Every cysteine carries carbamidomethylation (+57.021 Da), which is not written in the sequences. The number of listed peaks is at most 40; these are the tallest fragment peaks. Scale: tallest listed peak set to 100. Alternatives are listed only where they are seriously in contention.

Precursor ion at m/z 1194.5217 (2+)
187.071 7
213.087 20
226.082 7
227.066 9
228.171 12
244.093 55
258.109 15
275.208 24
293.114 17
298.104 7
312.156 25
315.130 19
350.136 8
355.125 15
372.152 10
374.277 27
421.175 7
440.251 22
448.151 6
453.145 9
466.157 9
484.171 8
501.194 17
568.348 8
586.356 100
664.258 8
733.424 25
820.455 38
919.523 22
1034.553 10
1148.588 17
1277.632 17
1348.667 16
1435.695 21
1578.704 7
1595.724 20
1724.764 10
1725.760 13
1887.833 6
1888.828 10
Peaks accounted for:
275.208	y2 +KK
374.277	y3 +V
586.356	y5 +PD
733.424	y6 +F
820.455	y7 +S
919.523	y8 +V
1034.553	y9 +D
1148.588	y10 +N
1277.632	y11 +E
1348.667	y12 +A
1435.695	y13 +S
1595.724	y14 +C
1724.764	y15 +E
1887.833	y16 +Y
244.093	b2 +DQ
315.130	b3 +A
372.152	b4 +G
501.194	b5 +E
664.258	b6 +Y
568.348	y5-H2O
1578.704	y14-NH3
226.082	b2-H2O
227.066	b2-NH3
298.104	b3-NH3
355.125	b4-NH3
484.171	b5-NH3
187.071	internal GE
213.087	internal PD
228.171	internal VK
258.109	internal AGE
293.114	internal EY
312.156	internal PDV
350.136	internal GEY
421.175	internal AGEY
440.251	internal PDVK
448.151	internal ECSA
453.145	internal YEC
1725.760	y15 isotope
1888.828	y16 isotope
Candidate sequences:
1. DQAGEYECSAENDVSFPDVKK (prob. 99%)
PTMs: only the fixed ones; Elemental formula: C100H150N26O40S; Explained intensity: 99%; Bonds covered: 17 of 20; Species: Mus musculus; Observed mass: 2387.029 Da

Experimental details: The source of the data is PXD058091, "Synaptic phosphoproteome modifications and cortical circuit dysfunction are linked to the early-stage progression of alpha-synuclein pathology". The specimen is from Mus musculus. Sample conditions: strain: C57; material: sensorimotor cortex homogenate; treatment: alpha-synuclein preformed fibrils; time: 3 months post-injection; extract: phosphopeptide enrichment (PolyMAC). Cleavage enzyme: trypsin. Mass spectrometer: Orbitrap Fusion Lumos. Fragmentation method: HCD.